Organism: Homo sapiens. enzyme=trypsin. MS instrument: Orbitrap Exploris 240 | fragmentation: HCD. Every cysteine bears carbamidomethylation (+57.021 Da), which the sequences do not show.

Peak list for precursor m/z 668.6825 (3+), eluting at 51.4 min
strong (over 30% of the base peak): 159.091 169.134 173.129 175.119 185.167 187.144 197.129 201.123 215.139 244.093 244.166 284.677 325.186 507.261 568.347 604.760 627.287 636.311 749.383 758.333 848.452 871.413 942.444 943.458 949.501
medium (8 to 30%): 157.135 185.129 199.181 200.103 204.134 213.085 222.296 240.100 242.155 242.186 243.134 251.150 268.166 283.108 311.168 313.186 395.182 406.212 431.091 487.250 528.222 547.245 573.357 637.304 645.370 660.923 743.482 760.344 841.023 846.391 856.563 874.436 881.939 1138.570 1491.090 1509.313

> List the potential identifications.
NFHEVMLALTVLETCVK (confidence 99%)

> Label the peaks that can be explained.
406.212 y3 | 507.261 y4 | 528.222 b4 | 627.287 b5 | 636.311 y5 | 749.383 y6 | 758.333 b6 | 848.452 y7 | 871.413 b7 | 942.444 b8 | 949.501 y8 | 1138.570 b10-H2O

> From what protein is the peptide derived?
Target of Myb1 membrane trafficking protein (TOM1, O60784), residues 63 to 79.

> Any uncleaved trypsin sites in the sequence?
Count: 0.